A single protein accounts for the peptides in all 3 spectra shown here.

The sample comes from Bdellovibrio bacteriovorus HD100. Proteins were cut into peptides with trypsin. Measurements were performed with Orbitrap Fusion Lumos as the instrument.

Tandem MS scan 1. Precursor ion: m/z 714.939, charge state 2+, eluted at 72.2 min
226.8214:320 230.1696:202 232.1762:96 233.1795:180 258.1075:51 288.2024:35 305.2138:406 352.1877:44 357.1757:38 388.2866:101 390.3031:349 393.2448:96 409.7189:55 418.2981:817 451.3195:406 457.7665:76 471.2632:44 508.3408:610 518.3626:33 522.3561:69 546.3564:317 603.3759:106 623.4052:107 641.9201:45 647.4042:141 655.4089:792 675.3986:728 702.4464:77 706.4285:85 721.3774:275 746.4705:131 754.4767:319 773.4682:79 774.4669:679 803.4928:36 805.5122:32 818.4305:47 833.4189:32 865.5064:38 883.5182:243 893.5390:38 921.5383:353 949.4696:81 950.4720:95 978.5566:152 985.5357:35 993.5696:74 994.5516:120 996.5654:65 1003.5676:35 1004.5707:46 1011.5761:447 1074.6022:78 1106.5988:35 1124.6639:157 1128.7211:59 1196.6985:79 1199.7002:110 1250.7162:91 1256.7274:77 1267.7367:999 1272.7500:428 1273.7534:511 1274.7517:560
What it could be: {"[TMTpro]-IQEVFGK[TMTpro]": "99%"}
Peak identities:
418.2981: b1
655.4089: y3
675.3986: b3
774.4669: b4
508.3408: y2
1011.5761: y6
305.2138: intact tag
451.3195: y1
921.5383: b5
390.3031: a1
754.4767: y4
546.3564: b2
883.5182: y5
978.5566: b6
647.4042: a3
746.4705: a4
994.5516: y6-NH3
706.4285: prec-NH3²⁺
993.5696: y6-H2O
258.1075: internal QE
893.5390: a5
357.1757: internal QEV
865.5064: y5-H2O
518.3626: a2
Likely co-fragmented peptide: [TMTpro]-SQSNPMPIIM[Oxidation]VTAK[TMTpro], charge 3, m/z 714.40; its peaks: y2 522.3561, y3 623.4052, b4 721.3774, b5 818.4305, b6 949.4696

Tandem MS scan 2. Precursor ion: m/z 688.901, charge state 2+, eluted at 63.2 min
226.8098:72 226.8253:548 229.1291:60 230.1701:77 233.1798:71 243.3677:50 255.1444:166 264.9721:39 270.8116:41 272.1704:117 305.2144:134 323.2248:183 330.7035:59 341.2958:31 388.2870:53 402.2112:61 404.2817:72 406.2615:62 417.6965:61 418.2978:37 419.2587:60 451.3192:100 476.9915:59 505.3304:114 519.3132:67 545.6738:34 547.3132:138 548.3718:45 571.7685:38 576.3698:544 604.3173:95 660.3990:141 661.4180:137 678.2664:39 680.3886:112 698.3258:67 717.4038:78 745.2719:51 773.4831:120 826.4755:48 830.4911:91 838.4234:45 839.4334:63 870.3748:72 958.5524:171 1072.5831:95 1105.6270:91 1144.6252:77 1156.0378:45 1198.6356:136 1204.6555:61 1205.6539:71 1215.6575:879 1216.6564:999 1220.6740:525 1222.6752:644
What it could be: {"[TMTpro]-NQLIGQFPR": "99%"}
Peak identities:
958.5524: b6
255.1444: y2-NH3
660.3990: b3
547.3132: b2
305.2144: intact tag
773.4831: b4
272.1704: y2
680.3886: prec-NH3²⁺
604.3173: y5
830.4911: b5
1105.6270: b7
717.4038: y6
519.3132: a2
402.2112: y3-NH3
419.2587: b1

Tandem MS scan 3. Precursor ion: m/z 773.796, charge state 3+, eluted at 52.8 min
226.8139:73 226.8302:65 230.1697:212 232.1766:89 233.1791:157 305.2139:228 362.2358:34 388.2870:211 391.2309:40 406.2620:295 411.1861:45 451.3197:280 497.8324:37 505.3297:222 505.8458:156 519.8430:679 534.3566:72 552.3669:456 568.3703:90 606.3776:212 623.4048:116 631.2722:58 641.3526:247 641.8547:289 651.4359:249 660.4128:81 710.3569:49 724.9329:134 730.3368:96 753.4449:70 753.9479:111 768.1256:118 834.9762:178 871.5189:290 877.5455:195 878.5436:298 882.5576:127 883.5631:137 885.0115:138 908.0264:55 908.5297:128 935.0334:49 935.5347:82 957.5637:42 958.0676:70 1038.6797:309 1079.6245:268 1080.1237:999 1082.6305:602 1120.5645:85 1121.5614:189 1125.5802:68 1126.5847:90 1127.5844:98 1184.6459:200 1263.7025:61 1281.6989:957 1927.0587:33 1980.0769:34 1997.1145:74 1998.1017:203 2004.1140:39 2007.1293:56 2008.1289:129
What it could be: {"[TMTpro]-TVTK[TMTpro]PPSEGYVTK[TMTpro]": "99%"}
Peak identities:
1281.6989: y9
519.8430: b4²⁺
552.3669: y2
1038.6797: b4
406.2620: b1
871.5189: y5
641.8547: y9²⁺ 13C
451.3197: y1
651.4359: y3
641.3526: y9²⁺
305.2139: intact tag
505.3297: b2
606.3776: b3
1184.6459: y8
834.9762: b10²⁺
724.9329: b8²⁺
768.1256: prec-NH3³⁺
753.9479: b9²⁺ 13C
568.3703: b5²⁺
935.5347: b12²⁺ 13C
660.4128: b7²⁺
534.3566: y2-H2O
958.0676: y12²⁺ 13C
753.4449: b9²⁺
631.2722: internal PPSEGY
908.0264: y11²⁺
935.0334: b12²⁺
411.1861: internal PPSE
957.5637: y12²⁺

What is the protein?
Peptidase, M16 family (Bd1078, Q6MNZ4).

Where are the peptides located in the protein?
TVTKPPSEGYVTK (27-39), IQEVFGK (247-253), NQLIGQFPR (387-395).

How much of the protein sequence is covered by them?
Out of 473 residues, 29; that is 6%.